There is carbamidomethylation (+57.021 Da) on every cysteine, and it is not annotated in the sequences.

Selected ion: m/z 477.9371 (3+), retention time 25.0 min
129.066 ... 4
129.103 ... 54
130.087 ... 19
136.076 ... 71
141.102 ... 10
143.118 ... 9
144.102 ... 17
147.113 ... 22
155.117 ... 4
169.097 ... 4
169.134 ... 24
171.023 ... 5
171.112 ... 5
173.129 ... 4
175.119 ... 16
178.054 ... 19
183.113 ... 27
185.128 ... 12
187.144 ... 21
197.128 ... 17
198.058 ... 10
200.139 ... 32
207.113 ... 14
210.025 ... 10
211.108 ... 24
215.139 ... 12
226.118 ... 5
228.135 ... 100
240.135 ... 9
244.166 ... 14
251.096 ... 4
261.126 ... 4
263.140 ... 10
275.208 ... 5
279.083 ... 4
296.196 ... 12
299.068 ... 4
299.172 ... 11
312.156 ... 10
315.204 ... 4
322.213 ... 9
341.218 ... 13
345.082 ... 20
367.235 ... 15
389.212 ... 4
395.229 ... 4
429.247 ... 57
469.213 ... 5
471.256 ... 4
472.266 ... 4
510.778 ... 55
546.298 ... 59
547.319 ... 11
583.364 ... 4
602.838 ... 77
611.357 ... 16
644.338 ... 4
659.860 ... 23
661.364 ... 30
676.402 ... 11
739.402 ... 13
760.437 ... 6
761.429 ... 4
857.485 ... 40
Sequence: LNIAYPVNGSQKK [confident, 99%]
PTMs: none; Monoisotopic mass: 1430.7882 Da; Precursor error: +0.9 ppm; Explained intensity: 67%; Bonds covered: 10 of 12; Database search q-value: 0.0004; Source protein: Small ribosomal subunit protein eS6 (rps6, Q54UU3); Neutral mass: 1430.789 Da; Order not fixed by the main ion series: G9-Q11
Marked peaks: y1-H2O 129.10 | y1-NH3 130.09 | immonium Y 136.08 | y1 147.11 | internal PV-CO 169.13 | internal IA 185.13 | internal PV 197.13 | a2 200.14 | b2-NH3 211.11 | b2 228.14 | internal YP 261.13 | y2 275.21 | internal NIA 299.17 | b3 341.22 | b4-NH3 395.23 | y8^2 429.25 | precursor-NH3^3 472.27 | y9^2 510.78 | y10^2 546.30 | y5 547.32 | y11^2 602.84 | y6-NH3 644.34 | y12^2 659.86 | y6 661.36 | y7 760.44 | y8 857.49

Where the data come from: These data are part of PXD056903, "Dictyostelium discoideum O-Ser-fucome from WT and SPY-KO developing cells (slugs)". Organism: Dictyostelium discoideum. Conditions of this sample: strain: AX3; genotype: wild type; treatment: immunoprecipitation with anti-O-Ser-fucose antibody; extract: anti-FOS immunoprecipitate. Enzyme used for proteolysis: trypsin. The instrument was Q Exactive Plus, and the fragmentation method was HCD.